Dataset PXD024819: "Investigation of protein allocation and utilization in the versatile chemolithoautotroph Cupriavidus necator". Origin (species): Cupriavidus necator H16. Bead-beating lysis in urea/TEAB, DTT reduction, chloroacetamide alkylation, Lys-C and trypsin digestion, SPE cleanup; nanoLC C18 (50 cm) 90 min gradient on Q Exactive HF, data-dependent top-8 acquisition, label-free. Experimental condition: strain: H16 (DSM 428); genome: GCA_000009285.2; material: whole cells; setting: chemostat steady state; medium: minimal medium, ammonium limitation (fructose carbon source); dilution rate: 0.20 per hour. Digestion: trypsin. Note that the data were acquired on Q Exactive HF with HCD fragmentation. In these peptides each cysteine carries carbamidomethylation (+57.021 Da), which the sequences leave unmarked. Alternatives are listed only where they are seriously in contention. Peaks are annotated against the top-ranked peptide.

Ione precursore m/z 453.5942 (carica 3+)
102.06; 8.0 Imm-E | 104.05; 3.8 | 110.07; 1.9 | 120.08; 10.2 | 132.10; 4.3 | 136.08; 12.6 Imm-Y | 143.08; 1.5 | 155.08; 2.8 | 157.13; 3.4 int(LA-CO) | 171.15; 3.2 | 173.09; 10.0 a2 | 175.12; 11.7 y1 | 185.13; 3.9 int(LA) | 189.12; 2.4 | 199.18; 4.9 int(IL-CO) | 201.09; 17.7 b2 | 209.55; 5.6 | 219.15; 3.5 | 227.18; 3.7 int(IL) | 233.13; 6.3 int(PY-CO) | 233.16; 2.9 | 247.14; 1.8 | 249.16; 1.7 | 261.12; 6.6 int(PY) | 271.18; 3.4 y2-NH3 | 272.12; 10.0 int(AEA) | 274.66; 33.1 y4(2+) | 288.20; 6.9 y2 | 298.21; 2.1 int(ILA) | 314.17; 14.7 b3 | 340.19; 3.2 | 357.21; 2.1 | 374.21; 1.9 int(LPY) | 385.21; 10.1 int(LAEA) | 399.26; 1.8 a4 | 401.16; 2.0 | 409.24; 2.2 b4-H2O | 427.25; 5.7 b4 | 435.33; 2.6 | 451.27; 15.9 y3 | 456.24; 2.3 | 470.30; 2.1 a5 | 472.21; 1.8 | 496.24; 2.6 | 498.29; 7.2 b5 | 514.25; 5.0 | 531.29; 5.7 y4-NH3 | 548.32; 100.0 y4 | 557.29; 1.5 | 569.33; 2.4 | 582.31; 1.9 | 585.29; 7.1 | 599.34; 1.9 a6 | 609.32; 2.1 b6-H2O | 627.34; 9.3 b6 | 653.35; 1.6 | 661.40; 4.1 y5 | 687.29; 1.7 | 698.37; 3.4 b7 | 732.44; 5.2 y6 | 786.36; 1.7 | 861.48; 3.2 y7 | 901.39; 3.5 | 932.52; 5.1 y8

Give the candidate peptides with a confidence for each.
AEILAEALPYIR
Posterior probability: 99%